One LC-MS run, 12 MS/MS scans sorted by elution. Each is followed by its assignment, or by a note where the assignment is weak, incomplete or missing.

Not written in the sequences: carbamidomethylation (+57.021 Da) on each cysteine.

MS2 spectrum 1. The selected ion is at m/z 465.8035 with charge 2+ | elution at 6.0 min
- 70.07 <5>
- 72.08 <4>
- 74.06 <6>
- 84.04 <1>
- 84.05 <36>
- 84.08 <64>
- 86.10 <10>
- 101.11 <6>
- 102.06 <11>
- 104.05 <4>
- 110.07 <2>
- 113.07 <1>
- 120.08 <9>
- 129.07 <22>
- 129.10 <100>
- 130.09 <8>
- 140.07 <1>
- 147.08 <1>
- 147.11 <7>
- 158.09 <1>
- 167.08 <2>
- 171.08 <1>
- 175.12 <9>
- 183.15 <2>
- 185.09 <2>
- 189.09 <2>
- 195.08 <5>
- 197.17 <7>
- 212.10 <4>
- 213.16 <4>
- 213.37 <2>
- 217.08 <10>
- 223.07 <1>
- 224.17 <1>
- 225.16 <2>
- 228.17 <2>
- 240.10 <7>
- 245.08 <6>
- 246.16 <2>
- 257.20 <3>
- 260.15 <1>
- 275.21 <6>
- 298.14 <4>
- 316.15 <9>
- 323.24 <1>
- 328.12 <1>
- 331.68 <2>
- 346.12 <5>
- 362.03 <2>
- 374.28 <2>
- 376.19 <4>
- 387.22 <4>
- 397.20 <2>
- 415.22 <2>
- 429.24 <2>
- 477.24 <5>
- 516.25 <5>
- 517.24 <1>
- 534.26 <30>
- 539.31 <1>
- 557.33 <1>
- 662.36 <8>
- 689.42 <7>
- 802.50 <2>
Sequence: KIVTDVKK (high, 85%)
Peak identities: 72.08 = Imm-V; 74.06 = Imm-T; 84.08 = Imm-K-NH3; 86.10 = Imm-L/I; 101.11 = a1+; 129.10 = y1-H2O+; 130.09 = y1-NH3+; 147.11 = y1+; 224.17 = b2-H2O+; 225.16 = b2-NH3+; 257.20 = y2-H2O+; 275.21 = y2+; 323.24 = b3-H2O+; 374.28 = y3+; 539.31 = b5-H2O+; 557.33 = b5+; 689.42 = y6+; 802.50 = y7+
Another precursor seems to contribute: EQTDEMKGTSNR, charge 3, m/z 465.88; its peaks: 175.12 = y1+; 376.19 = y3+; 477.24 = y4+; 534.26 = y5+; 662.36 = y6+

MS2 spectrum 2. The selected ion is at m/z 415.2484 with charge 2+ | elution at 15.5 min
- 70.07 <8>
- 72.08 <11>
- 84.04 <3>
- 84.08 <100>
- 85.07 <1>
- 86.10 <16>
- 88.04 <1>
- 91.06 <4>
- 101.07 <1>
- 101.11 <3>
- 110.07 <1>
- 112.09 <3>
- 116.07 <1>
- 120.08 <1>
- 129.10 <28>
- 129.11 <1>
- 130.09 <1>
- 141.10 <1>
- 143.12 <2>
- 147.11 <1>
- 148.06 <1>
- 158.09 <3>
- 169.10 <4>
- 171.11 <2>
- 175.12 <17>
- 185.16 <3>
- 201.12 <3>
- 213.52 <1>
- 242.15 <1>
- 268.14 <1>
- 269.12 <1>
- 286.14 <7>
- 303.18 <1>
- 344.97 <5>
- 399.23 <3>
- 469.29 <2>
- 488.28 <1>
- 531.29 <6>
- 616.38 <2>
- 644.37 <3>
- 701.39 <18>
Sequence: KGLDLQR (high, 90%)
Peak identities: 84.04 = Imm-Q-NH3; 84.08 = Imm-K-NH3; 86.10 = Imm-L/I; 88.04 = Imm-D; 101.07 = Imm-Q; 101.11 = a1+; 112.09 = Imm-R-NH3; 129.11 = Imm-R; 158.09 = y1-NH3+; 169.10 = b2-NH3+; 175.12 = y1+; 303.18 = y2+; 399.23 = y3-NH3+; 531.29 = y4+; 644.37 = y5+; 701.39 = y6+

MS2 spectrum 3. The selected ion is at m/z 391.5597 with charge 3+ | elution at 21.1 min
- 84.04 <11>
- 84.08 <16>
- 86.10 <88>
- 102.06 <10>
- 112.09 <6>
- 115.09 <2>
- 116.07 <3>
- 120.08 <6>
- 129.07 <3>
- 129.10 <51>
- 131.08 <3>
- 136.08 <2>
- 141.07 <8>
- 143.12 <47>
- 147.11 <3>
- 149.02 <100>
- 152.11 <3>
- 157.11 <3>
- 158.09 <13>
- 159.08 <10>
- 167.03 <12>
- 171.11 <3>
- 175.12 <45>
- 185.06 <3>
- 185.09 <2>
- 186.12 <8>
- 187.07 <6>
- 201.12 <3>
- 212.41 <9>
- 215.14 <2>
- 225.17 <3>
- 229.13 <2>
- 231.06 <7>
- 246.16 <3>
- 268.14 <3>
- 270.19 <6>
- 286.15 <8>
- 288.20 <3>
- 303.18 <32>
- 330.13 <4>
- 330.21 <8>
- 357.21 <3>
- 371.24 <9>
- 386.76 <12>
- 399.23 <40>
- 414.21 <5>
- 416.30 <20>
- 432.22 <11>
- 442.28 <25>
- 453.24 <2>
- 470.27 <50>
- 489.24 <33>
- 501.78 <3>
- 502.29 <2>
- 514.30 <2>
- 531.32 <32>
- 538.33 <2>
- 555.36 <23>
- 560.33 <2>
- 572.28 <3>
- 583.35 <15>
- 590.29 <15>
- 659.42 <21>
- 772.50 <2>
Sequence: no reliable match
Seems to contain ions of: RLEALTGEGAR, charge 3, m/z 391.55; its peaks: 175.12 = y1+; 246.16 = y2+; 270.19 = b2+; 303.18 = y3+; 399.23 = b3+; 432.22 = y4+; 470.27 = b4+; 489.24 = y5+; 583.35 = b5+; 590.29 = y6+

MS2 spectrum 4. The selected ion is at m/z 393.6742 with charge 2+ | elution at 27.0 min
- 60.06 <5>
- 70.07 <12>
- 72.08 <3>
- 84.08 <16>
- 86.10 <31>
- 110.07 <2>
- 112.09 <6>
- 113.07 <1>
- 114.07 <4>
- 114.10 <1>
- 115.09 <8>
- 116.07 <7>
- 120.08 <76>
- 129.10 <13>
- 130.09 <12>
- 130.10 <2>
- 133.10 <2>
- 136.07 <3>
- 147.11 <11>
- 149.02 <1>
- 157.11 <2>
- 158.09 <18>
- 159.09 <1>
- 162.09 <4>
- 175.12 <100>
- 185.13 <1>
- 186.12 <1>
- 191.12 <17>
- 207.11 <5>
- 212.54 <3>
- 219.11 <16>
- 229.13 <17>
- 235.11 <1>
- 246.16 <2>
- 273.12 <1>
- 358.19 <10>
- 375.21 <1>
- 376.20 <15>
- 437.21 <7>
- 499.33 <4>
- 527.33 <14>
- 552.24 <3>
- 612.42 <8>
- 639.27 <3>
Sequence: none found

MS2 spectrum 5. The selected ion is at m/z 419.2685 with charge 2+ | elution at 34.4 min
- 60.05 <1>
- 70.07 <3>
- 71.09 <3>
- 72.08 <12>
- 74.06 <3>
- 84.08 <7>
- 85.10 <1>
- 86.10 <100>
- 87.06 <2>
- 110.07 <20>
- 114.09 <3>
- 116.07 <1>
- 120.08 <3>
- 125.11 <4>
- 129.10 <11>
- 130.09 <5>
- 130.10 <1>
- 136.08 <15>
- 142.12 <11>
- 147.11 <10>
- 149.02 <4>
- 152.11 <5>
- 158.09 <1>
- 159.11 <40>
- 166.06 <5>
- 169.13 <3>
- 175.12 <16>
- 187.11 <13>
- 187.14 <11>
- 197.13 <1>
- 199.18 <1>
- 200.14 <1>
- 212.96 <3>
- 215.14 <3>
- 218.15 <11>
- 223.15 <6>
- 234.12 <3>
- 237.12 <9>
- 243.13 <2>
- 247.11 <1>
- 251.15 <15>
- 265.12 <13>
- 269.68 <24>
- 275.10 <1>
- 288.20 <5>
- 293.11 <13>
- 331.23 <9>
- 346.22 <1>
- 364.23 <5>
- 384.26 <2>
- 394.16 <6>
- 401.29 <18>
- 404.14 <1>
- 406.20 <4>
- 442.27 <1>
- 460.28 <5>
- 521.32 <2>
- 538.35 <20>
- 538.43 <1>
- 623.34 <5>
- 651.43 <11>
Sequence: SVIHLLR (high, 85%)
Peak identities: 60.05 = a1+; 72.08 = Imm-V; 86.10 = Imm-L/I; 110.07 = Imm-H; 158.09 = y1-NH3+; 159.11 = a2+; 175.12 = y1+; 187.11 = b2+; 223.15 = int IH-CO; 251.15 = int IH; 269.68 = y4++; 288.20 = y2+; 364.23 = int IHL; 384.26 = y3-NH3+; 401.29 = y3+; 521.32 = y4-NH3+; 538.35 = y4+; 651.43 = y5+

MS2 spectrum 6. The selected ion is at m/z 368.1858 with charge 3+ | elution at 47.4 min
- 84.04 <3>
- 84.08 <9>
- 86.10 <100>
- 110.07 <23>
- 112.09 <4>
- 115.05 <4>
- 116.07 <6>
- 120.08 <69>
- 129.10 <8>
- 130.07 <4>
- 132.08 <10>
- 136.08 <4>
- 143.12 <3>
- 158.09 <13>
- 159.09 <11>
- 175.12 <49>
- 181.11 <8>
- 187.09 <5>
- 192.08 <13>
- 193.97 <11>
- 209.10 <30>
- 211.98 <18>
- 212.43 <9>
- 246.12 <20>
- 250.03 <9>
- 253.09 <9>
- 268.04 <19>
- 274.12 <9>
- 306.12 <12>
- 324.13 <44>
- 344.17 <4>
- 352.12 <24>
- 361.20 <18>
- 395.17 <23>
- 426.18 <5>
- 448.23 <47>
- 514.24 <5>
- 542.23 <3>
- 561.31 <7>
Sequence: no reliable match

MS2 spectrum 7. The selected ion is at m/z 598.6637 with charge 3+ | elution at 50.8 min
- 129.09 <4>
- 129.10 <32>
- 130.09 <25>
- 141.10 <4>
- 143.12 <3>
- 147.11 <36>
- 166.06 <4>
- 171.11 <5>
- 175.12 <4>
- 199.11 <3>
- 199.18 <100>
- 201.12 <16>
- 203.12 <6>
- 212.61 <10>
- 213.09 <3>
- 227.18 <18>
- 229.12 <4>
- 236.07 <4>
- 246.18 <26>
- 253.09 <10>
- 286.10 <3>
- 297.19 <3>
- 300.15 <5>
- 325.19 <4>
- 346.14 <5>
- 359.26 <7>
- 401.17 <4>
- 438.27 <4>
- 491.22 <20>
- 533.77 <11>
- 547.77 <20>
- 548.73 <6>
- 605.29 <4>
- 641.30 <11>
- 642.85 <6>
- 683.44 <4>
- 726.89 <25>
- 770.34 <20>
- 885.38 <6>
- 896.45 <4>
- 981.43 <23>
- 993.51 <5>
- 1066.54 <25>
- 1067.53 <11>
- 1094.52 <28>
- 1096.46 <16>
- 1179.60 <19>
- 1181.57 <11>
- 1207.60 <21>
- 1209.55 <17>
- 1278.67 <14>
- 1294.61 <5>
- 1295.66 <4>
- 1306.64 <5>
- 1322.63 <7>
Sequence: LIDPASNRDEPGGLLVK (very high, 98%)
Peak identities: 129.10 = y1-H2O+; 130.09 = y1-NH3+; 143.12 = int GL-CO; 147.11 = y1+; 171.11 = int GL; 199.18 = a2+; 201.12 = int ID-CO; 213.09 = int DP; 227.18 = b2+; 229.12 = int ID; 246.18 = y2+; 325.19 = int PGGL; 359.26 = y3+; 438.27 = int PGGLL; 641.30 = int PASNRD; 642.85 = y12++; 683.44 = y7+; 726.89 = y14++; 1094.52 = b10-NH3+; 1322.63 = b13+

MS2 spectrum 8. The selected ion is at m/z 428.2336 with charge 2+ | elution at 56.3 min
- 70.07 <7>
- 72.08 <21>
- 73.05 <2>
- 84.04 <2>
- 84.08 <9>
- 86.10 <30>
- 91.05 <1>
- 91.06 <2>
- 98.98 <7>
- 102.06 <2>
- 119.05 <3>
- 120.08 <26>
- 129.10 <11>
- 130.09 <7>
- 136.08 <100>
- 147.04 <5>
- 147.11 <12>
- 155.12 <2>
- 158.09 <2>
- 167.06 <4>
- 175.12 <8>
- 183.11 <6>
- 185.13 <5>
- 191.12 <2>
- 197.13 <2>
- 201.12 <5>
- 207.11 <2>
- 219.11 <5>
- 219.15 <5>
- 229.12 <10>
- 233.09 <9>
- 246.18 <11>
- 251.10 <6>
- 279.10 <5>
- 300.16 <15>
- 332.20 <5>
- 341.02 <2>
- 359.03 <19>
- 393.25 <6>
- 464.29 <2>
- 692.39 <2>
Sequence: YDLAFVK (high, 95%)
Peak identities: 72.08 = Imm-V; 84.08 = Imm-K-NH3; 86.10 = Imm-L/I; 120.08 = Imm-F; 129.10 = y1-H2O+; 130.09 = y1-NH3+; 136.08 = Imm-Y; 147.11 = y1+; 185.13 = int LA; 191.12 = int AF-CO; 201.12 = int DL-CO; 219.11 = int AF; 229.12 = int DL; 246.18 = y2+; 251.10 = a2+; 279.10 = b2+; 300.16 = int DLA; 332.20 = int LAF; 393.25 = y3+; 464.29 = y4+; 692.39 = y6+

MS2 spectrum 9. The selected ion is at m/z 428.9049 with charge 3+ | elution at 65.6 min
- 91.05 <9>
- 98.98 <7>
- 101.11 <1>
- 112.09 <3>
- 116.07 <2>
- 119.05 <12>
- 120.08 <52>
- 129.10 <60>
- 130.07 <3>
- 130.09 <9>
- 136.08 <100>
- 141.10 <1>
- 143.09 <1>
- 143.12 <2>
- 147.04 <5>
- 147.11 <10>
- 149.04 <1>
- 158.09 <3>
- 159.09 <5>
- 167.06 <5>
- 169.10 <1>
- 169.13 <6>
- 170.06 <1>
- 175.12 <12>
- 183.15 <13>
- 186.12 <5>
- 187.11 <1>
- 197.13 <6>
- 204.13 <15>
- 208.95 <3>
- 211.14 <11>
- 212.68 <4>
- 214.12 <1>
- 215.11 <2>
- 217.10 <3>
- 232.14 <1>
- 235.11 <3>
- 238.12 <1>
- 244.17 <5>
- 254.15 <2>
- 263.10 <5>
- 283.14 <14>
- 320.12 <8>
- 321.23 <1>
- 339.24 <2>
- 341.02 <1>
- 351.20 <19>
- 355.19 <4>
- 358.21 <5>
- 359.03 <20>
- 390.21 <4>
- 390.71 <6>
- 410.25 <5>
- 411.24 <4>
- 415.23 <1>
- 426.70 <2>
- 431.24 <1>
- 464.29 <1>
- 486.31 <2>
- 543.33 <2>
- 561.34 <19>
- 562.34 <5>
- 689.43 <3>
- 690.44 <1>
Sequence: YFDGLKPIFGK (very high, 98%)
Peak identities: 101.11 = Imm-K; 120.08 = Imm-F; 129.10 = y1-H2O+; 130.09 = y1-NH3+; 136.08 = Imm-Y; 147.11 = y1+; 183.15 = int PI-CO; 186.12 = y2-H2O+; 187.11 = y2-NH3+; 204.13 = y2+; 211.14 = int PI; 235.11 = int FD-CO; 263.10 = int FD; 283.14 = a2+; 320.12 = int FDG; 339.24 = int LKP; 351.20 = y3+; 358.21 = int PIF; 415.23 = int PIFG; 464.29 = y4+; 486.31 = int KPIF; 561.34 = y5+; 689.43 = y6+

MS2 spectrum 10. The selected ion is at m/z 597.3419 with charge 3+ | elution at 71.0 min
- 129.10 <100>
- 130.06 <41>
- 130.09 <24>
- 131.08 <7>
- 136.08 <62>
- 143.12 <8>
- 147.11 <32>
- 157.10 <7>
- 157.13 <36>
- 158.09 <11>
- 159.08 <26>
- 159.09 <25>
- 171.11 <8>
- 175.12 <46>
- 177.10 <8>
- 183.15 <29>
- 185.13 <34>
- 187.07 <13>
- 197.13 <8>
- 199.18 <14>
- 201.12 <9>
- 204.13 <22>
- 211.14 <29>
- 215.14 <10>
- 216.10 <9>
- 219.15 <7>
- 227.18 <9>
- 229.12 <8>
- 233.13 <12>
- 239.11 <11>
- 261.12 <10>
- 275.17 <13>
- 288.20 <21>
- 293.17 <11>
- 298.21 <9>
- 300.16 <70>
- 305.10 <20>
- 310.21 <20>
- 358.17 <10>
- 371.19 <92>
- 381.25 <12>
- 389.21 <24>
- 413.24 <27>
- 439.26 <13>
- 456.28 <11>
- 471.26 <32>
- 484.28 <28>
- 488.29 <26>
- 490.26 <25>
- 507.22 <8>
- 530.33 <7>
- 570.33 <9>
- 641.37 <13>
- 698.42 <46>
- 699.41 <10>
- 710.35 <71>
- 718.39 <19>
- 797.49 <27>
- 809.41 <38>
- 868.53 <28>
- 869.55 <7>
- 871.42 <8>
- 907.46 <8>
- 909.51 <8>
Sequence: KVPYPIVAIVGYTNAGK (high, 90%)
Peak identities: 129.10 = y1-H2O+; 130.09 = y1-NH3+; 136.08 = Imm-Y; 147.11 = y1+; 204.13 = y2+; 211.14 = b2-NH3+; 275.17 = y3+; 293.17 = b5++; 310.21 = int PIV; 358.17 = int PYP; 381.25 = int PIVA; 389.21 = y4+; 471.26 = b4-NH3+; 488.29 = b4+; 490.26 = y5+; 570.33 = int PYPIV; 641.37 = int PYPIVA; 698.42 = b6+; 710.35 = y7+; 797.49 = b7+; 809.41 = y8+; 868.53 = b8+

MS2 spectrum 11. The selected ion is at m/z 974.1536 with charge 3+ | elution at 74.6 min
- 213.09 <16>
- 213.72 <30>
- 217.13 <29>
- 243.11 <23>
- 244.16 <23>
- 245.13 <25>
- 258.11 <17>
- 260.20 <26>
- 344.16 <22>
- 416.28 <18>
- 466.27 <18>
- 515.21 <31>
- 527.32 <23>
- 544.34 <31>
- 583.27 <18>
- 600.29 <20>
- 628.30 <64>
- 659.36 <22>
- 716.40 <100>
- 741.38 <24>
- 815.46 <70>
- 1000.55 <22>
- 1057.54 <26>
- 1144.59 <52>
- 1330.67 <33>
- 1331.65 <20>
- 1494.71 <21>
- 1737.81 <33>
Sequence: AGDEGALILNQTPFYGESGGQVGDQGVIK (high, 90%)
Peak identities: 217.13 = int PF-CO; 243.11 = int NQ; 245.13 = int PF; 258.11 = int EGA; 260.20 = y2+; 344.16 = int NQT; 416.28 = y4+; 527.32 = y5-NH3+; 544.34 = y5+; 659.36 = y6+; 716.40 = y7+; 815.46 = y8+; 1000.55 = y10+; 1144.59 = y12+; 1330.67 = y14+; 1737.81 = y17+

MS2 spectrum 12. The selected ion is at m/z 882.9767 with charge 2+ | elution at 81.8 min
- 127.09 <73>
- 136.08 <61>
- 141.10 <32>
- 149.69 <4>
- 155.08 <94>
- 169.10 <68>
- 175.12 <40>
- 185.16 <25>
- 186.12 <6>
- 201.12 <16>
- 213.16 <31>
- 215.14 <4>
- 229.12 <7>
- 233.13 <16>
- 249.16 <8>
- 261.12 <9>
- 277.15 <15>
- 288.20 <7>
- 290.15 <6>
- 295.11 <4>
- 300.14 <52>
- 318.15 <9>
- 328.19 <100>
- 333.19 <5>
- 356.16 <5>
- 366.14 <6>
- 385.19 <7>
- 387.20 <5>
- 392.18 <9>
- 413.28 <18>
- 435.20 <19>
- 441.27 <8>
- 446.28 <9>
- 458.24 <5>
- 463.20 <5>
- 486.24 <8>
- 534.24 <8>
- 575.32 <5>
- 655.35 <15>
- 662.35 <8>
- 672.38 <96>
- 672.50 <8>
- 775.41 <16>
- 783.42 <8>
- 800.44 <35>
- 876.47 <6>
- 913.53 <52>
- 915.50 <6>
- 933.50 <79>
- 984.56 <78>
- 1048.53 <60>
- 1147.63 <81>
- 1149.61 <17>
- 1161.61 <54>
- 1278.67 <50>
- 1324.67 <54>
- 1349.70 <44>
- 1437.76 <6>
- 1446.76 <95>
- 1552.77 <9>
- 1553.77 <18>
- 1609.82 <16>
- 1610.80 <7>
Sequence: VIDLLWHMPTGVIDR (very low, 30%)
Peak identities: 175.12 = y1+; 185.16 = a2+; 213.16 = b2+; 290.15 = y2+; 328.19 = b3+; 413.28 = a4+; 441.27 = b4+; 1324.67 = y11+; 1437.76 = y12+; 1552.77 = y13+
Another precursor seems to contribute: GPYPAMYALQPWTIR, charge 2, m/z 882.45; its peaks: 155.08 = b2+; 288.20 = y2+; 318.15 = b3+; 486.24 = b5+; 672.38 = y5+; 800.44 = y6+; 913.53 = y7+; 984.56 = y8+; 1147.63 = y9+; 1278.67 = y10+; 1349.70 = y11+; 1446.76 = y12+; 1609.82 = y13+

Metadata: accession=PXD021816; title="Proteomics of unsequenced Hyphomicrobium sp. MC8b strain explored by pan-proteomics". The sample is from Hyphomicrobium sp. MC8b. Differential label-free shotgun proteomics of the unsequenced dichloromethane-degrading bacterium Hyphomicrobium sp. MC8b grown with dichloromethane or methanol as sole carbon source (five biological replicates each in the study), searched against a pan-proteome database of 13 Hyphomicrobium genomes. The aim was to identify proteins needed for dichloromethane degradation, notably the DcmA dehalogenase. Experimental condition: strain: MC8b; material: cells; medium: mineral minimal medium; time: exponential phase; genome: PRJEB40967. Peptides were generated by digestion with trypsin. Note that the instrument was Q Exactive HF.